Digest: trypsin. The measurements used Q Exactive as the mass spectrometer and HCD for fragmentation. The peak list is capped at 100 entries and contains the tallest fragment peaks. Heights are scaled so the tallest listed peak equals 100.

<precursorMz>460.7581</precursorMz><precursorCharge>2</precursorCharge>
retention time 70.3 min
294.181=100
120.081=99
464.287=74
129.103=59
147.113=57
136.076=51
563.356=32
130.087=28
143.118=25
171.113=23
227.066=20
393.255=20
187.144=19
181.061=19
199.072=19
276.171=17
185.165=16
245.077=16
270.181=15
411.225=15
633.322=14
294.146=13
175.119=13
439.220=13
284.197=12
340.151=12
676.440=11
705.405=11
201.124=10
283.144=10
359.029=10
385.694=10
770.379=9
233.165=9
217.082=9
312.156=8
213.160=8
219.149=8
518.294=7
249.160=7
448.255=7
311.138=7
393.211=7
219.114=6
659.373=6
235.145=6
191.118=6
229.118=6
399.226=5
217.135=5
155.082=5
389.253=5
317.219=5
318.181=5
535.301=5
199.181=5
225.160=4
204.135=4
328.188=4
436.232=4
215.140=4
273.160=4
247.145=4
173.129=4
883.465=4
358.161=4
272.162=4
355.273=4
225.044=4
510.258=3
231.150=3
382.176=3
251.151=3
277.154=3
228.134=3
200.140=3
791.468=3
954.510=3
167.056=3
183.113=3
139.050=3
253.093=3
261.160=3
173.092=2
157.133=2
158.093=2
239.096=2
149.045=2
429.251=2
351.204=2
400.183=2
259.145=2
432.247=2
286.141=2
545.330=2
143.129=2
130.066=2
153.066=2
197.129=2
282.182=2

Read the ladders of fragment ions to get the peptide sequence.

Given a precursor m/z of 460.7581 and a charge of 2+, the neutral mass equals 919.502 Da.

In the y series, reading runs from the C-terminus and begins at water plus a proton (19.018):
y1 147.113: +128.095 = K
y2 294.181: +147.068 = F
y3 393.255: +99.074 = V
y4 464.287: +71.032 = A
y5 563.356: +99.069 = V
y6 676.440: +113.084 = L/I
y7 791.468: +115.028 = D
MH+ minus the last y ion: 129.04 = E

b-ion ladder, read starting at the N-terminus, from a single proton (1.007):
b2 245.077: +244.070 = possibly D + E, or M(+15.99) + P
b3 358.161: +113.084 = L/I

With a calculated mass of 919.501 Da, EDLVAVFK is the matched peptide. The mass differences alone cannot distinguish L from I.

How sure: confident
Ion assignments:
* 120.081 = immonium F
* 129.103 = y1-H2O
* 130.087 = y1-NH3
* 143.118 = int VA-CO
* 147.113 = y1
* 171.113 = int VA
* 185.165 = int LV-CO
* 201.124 = int DL-CO
* 213.160 = int LV
* 217.082 = a2
* 219.149 = int VF-CO
* 227.066 = b2-H2O
* 229.118 = int DL
* 245.077 = b2
* 247.145 = int VF
* 270.181 = int VAV
* 276.171 = y2-H2O
* 277.154 = y2-NH3
* 282.182 = y5++
* 284.197 = int LVA
* 294.181 = y2
* 318.181 = int AVF
* 328.188 = int DLV
* 340.151 = b3-H2O
* 358.161 = b3
* 393.255 = y3
* 399.226 = int DLVA
* 439.220 = b4-H2O
* 464.287 = y4
* 510.258 = b5-H2O
* 563.356 = y5
* 676.440 = y6
* 791.468 = y7